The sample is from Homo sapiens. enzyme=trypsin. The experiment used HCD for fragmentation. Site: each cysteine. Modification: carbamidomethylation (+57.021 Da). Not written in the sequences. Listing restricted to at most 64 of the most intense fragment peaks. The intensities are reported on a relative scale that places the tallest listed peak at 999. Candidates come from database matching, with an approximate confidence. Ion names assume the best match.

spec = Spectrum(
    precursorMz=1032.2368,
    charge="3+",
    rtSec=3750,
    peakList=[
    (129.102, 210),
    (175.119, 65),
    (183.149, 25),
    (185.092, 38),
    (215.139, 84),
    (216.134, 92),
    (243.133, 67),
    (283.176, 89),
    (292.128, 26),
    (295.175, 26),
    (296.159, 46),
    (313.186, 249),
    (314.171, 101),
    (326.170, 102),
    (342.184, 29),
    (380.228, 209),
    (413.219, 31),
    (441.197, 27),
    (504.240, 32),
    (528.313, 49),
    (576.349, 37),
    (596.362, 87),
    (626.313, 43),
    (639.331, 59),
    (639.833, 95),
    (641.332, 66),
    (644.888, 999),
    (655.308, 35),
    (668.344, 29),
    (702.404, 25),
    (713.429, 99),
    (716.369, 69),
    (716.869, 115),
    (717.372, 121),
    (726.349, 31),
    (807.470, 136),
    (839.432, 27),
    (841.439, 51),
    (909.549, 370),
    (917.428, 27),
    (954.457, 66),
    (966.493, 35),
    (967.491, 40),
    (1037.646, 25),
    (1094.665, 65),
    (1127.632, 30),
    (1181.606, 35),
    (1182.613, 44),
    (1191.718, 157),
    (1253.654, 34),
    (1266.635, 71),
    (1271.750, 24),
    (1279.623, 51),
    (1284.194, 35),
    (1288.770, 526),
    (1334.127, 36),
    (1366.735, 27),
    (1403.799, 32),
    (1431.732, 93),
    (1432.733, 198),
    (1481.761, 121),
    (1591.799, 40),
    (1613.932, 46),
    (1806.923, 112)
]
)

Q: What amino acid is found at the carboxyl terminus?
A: Arginine [R].

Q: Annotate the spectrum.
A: y1+ (175.12), y6+ (713.43), y8+ (909.55), y9+ (1037.65), y10+ (1094.67), y11+ (1191.72), y11++ (596.36), y12+ (1288.77), y12++ (644.89), y13+ (1403.80), y13++ (702.40), y15+ (1613.93), y15++ (807.47), y21++ (1127.63), y24++ (1284.19), b2+ (216.13), b3+ (313.19), b5+ (528.31), b8+ (841.44), b11+ (1182.61), b12+ (1253.65), b13+ (1366.74), b14+ (1481.76), b17+ (1806.92), y12-NH3+ (1271.75), b3-H2O+ (295.18), b3-NH3+ (296.16), PS internal (185.09), IT internal (215.14), PGK internal (283.18), LDP internal (326.17), PML internal (342.18), PPGK internal (380.23), PMLA internal (413.22), DPID internal (441.20), PPGKPV internal (576.35), PSKPSE internal (626.31), PMLALD internal (641.33), PSEPML internal (655.31)

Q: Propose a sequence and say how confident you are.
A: SKPSKPSEPMLALDPIDPPGKPVPLNITR
Certainty: 99%
Not ruled out: none found

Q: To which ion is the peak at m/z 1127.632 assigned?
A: The peak at m/z 1127.632 comes from y21++, that is, the last 21 residues (PMLALDPIDPPGKPVPLNITR), charge 2+.

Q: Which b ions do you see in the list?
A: b2, b3, b5, b8, b11, b12, b13, b14 and b17.